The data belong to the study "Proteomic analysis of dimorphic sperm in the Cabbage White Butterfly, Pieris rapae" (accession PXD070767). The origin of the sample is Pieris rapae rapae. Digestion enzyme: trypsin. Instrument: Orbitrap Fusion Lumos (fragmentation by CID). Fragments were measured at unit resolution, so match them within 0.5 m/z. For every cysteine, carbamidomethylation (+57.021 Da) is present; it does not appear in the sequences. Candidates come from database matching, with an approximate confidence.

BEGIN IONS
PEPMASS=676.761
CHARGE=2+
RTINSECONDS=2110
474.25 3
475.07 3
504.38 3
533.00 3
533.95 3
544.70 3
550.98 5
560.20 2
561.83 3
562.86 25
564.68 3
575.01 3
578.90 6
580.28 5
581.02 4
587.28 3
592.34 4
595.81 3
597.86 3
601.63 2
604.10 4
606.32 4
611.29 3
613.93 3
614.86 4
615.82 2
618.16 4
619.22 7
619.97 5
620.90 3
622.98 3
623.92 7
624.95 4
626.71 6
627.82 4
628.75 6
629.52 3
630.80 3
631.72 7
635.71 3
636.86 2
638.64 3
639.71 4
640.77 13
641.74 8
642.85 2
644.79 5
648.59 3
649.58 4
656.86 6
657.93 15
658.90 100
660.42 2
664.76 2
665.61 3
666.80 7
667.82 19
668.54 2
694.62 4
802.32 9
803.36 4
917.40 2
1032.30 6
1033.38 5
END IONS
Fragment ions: 667.82 is precursor-H2O²⁺ | 802.32 is y7 | 550.98 is b4 | 803.36 is y7 iso1 | 533.00 is b4-H2O | 917.40 is y8
Possible sequences:
  CCDDPNSSLER	90%
Modifications: only the fixed ones
Intensity explained: 11%
Bonds covered: 2 of 10
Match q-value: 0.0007